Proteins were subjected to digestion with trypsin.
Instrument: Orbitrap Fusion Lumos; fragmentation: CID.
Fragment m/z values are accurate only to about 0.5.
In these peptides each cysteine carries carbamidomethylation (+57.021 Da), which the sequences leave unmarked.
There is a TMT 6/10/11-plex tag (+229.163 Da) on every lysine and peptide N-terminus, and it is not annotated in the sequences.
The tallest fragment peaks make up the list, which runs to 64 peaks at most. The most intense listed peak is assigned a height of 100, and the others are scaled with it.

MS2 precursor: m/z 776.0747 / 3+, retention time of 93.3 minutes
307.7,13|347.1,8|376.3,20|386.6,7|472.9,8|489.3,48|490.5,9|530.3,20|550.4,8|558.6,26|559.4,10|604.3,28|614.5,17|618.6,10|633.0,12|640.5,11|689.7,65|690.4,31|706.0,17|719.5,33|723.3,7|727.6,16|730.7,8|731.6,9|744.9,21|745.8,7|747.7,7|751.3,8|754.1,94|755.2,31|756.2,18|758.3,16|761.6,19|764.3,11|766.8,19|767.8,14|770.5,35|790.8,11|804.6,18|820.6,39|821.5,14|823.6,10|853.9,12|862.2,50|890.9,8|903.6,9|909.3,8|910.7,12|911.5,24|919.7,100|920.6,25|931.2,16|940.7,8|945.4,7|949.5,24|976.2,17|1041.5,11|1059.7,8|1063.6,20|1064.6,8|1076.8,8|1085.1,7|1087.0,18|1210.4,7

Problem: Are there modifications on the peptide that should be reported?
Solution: None to report.

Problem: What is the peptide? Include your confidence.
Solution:
* RIDINMSGFNETDDLK (99%)

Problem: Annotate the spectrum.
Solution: b3++ 307.7 | y1 376.3 | b1 386.6 | y2 489.3 | b7++ 530.3 | y3 604.3 | b3 614.5 | b10++ 689.7 | y4 719.5 | b4 727.6 | b11-H2O++ 744.9 | b11++ 754.1 | prec-H2O+++ 770.5 | b12++ 804.6 | y5 820.6 | y5 M+1 821.5 | b5-H2O 823.6 | b13++ 862.2 | b14-H2O++ 910.7 | b14++ 919.7 | y6 949.5 | b15++ 976.2 | b7 1059.7 | y7 1063.6 | y7 M+1 1064.6